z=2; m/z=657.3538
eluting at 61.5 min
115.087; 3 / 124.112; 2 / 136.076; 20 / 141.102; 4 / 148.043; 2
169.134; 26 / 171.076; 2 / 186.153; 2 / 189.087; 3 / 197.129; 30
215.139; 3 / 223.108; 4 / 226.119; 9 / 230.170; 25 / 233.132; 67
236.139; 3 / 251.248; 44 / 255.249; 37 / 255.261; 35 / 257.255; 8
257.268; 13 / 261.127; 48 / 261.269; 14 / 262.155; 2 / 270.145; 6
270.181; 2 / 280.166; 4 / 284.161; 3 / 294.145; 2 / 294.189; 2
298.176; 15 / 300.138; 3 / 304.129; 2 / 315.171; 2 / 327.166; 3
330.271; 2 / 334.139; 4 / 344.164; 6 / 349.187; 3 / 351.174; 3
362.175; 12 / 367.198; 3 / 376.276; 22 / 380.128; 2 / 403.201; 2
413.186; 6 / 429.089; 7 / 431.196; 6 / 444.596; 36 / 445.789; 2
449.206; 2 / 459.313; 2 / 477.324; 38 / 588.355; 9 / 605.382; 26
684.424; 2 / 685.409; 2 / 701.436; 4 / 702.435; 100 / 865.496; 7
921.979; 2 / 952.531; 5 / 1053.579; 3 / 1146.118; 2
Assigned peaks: y1+ +K[TMT6plex] 376.28 | y2+ +T 477.32 | y3+ +Q 605.38 | y4+ +P 702.44 | y5+ +Y 865.50 | y6+ +S 952.53 | y7+ +T 1053.58 | b2+ +M[Oxidation]L 261.13 | b3+ +T 362.18 | b4+ +S 449.21 | y2-H2O+ 459.31 | y3-NH3+ 588.36 | y4-H2O+ 684.42 | y4-NH3+ 685.41 | b2-CH4SO+ 197.13 | b3-CH4SO+ 298.18 | b3-H2O+ 344.16 | b4-H2O+ 431.20 | a2+ 233.13 | internal TS-H2O 171.08 | internal TS 189.09 | internal LT 215.14 | internal PQ 226.12 | internal PQT 327.17 | Y immonium 136.08 | intact tag 230.17
Sequence: M[Oxidation]LTSYPQTK[TMT6plex] (0.99)
Theoretical neutral mass: 1312.6900 Da; Error: +2.3 ppm; Share of listed intensity explained: 61%; Bonds covered: 7 of 8; From protein: Hemoglobin subunit alpha-A (A0A3Q2D3G2); Position in protein: 33-41; Precursor neutral mass: 1312.693 Da; Order not shown by the fragments: M1-L2

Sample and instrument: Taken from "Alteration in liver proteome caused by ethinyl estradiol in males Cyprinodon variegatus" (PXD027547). Sample from Cyprinodon variegatus. Sample conditions: run type: fraction series; material: liver; sex: male; TMT mix: 5 ethinyl estradiol 100 ng/L pools and 5 solvent control (DMSO) pools; time: 7 days exposure. Digested with trypsin. Measured on LTQ Orbitrap Elite.